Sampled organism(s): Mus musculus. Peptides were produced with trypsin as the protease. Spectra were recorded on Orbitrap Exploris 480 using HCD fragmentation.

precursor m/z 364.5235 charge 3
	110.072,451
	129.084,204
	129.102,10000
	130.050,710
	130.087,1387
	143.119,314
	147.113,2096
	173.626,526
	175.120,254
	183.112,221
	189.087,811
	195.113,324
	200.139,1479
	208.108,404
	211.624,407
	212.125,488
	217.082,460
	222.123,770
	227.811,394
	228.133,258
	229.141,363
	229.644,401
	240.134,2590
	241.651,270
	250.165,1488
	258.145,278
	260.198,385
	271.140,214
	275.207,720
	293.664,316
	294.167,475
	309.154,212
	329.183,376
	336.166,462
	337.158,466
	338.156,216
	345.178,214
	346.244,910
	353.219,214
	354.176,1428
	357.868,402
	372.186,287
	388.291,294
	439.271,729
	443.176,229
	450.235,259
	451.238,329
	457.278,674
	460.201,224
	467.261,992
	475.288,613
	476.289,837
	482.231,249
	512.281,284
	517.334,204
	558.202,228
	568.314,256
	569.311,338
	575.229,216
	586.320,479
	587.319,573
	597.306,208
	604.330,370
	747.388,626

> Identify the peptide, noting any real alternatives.
KSEDDEKLK
Match probability: 0.99

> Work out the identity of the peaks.
129.102 → y1-H2O
130.087 → y1-NH3
147.113 → y1
250.165 → y4-H2O²⁺
260.198 → y2
345.178 → b3
388.291 → y3
443.176 → b4-NH3
460.201 → b4
482.231 → y8²⁺
517.334 → y4
558.202 → b5-NH3
575.229 → b5
747.388 → y6
Probable second peptide in the scan: EKNLEEAKK, charge 3, m/z 363.54; its peaks: b2 258.145, y2 275.207, y3 346.244, b3 372.186, y4 475.288, y5 604.330